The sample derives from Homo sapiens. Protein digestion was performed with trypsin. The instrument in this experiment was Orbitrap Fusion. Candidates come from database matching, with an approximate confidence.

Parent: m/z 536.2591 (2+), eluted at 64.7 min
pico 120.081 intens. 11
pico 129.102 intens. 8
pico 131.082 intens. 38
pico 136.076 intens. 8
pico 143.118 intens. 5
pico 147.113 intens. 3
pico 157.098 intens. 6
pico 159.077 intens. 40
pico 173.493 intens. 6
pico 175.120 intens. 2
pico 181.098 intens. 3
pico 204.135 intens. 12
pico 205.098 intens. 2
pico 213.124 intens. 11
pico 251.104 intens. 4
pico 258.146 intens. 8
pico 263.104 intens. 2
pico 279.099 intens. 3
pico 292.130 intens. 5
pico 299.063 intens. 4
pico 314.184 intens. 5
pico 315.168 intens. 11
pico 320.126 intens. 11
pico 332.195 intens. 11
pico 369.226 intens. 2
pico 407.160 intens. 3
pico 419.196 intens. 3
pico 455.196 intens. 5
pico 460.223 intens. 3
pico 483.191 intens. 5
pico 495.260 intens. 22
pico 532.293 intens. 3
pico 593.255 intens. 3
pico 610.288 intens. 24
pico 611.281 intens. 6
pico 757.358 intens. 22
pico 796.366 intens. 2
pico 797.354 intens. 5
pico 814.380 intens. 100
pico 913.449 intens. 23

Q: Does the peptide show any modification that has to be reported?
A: No, none to report.

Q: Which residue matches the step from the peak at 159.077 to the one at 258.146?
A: Taking the difference yields 99.069, in agreement with valine (V), residue mass 99.068.

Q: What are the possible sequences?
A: SAVGFDYQGK
Estimated probability: 99%

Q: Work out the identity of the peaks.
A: 814.380: y7; 159.077: b2; 131.082: a2; 610.288: y5; 913.449: y8; 757.358: y6; 495.260: y4; 204.135: y2; 332.195: y3; 315.168: b4; 120.081: imm. F; 320.126: internal GFD; 136.076: imm. Y; 129.102: y1-H2O; 258.146: b3; 157.098: internal VG; 314.184: y3-H2O; 292.130: internal YQ; 483.191: internal GFDY; 797.354: y7-NH3; 251.104: internal DY-CO; 147.113: y1; 593.255: y5-NH3; 419.196: internal VGFD; 407.160: internal DYQ; 279.099: internal DY; 796.366: y7-H2O; 205.098: internal GF; 263.104: internal FD

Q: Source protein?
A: Src substrate cortactin (CTTN, Q14247), residues 172 to 181.

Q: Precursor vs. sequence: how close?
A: The m/z calculates to 536.2589, so the error is +0.3 ppm.

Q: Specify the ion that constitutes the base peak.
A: That peak, m/z 814.380, is y7: the last 7 residues (GFDYQGK), charge 1+.

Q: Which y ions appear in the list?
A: y1, y2, y3, y4, y5, y6, y7 and y8.